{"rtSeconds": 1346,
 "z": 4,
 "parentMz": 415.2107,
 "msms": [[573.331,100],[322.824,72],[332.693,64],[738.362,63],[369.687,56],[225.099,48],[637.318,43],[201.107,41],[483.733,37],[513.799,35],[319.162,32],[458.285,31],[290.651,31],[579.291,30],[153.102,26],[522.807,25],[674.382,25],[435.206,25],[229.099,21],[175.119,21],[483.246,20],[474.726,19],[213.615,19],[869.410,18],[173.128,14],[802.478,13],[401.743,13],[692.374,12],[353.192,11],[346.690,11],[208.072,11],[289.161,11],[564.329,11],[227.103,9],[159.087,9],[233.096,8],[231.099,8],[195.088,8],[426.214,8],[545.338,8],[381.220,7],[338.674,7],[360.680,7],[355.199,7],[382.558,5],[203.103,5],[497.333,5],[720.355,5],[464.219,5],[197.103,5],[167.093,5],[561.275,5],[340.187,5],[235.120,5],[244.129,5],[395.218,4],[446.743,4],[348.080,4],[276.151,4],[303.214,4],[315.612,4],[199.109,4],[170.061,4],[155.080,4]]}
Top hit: SHKPEIPMTGPGHGGR
ID confidence: confident
Modified residues: none | Intensity explained: 60% | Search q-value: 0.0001
Matched peaks: 175.119: y1 +R; 289.161: y3 +GG; 213.615: y4++ +H; 483.246: y5 +G; 290.651: y6++ +P; 637.318: y7 +G; 319.162: y7++; 738.362: y8 +T; 369.687: y8++; 869.410: y9 +M; 435.206: y9++; 483.733: y10++ +P; 322.824: y10+++; 225.099: b2 +SH; 353.192: b3 +K; 579.291: b5 +PE; 692.374: b6 +I; 346.690: b6++; 395.218: b7++ +P; 720.355: y8-H2O; 360.680: y8-H2O++; 474.726: y10-H2O++; 561.275: b5-H2O; 197.103: a2; 155.080: internal-GP; 167.093: internal-GH-CO; 195.088: internal-GH; 199.109: internal-PE-CO; 201.107: internal-PM-CO; 227.103: internal-PE; 229.099: internal-PM; 233.096: internal-MT; 340.187: internal-PEI; 355.199: internal-KPE

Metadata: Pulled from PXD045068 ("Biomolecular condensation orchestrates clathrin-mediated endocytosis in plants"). Source organism: Arabidopsis thaliana. Experimental condition: strain: PSB-D; material: cell suspension culture. Digestion was done with trypsin. Data acquired on Q Exactive.